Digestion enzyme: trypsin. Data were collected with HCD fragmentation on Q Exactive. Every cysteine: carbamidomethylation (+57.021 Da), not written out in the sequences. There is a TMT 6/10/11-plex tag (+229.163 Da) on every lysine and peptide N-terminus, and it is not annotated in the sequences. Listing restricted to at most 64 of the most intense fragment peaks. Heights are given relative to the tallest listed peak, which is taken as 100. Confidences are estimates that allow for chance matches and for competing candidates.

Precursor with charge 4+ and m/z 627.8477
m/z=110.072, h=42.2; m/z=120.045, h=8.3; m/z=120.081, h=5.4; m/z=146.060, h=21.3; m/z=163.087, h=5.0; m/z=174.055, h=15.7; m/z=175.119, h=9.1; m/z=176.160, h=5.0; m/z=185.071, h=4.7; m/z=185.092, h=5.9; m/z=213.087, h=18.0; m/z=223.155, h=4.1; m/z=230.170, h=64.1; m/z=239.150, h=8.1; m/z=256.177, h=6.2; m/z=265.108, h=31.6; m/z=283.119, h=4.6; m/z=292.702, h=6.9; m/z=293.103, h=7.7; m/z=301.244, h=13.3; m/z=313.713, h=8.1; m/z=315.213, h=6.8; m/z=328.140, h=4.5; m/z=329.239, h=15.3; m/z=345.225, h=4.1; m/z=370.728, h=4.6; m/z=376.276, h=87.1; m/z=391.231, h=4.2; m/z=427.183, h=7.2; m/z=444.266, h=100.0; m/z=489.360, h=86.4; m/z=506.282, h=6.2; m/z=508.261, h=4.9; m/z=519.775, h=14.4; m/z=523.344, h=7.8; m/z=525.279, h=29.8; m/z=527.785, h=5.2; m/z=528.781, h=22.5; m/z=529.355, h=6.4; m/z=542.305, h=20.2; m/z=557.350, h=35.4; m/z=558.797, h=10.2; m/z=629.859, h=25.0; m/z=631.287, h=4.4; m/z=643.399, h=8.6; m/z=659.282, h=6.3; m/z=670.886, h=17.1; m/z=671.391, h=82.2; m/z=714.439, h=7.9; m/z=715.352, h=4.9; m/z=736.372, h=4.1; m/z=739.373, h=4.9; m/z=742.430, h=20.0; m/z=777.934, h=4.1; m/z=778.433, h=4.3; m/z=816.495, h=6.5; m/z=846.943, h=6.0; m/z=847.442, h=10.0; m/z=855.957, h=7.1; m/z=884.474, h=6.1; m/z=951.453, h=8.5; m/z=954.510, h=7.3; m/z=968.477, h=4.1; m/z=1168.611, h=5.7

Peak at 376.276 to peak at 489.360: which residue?
The difference is 113.084, which corresponds to leucine or isoleucine (L/I), residue mass 113.084.

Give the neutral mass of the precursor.
The calculation (m/z − 1.00728) × 4 returns 2507.362 Da.

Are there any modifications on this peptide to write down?
Yes, the peptide is modified: oxidation to kynurenine on W15.

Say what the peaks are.
y1	376.276
y2	489.360
y3^2+	313.713
y4	816.495
y9^2+	670.886
y11^2+	777.934
b1	329.239
b2	444.266
b3	557.350
b4	671.391
b5	742.430
b7	954.510
b9	1168.611
b14^2+	846.943
y6-NH3^2+	506.282
a1	301.244
a3	529.355
a4	643.399
a5	714.439
int(PD-CO)	185.092
int(PD)	213.087
int(VR)	256.177
int(W[Trp->Kynurenin]H)	328.140
int(PDVD)	427.183
Imm-H	110.072
whole tag	230.170
y11^2+ isotope	778.433
b14^2+ isotope	847.442

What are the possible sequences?
- VDINAPDVDVRGPDW[Trp->Kynurenin]HLK (prob. 90%)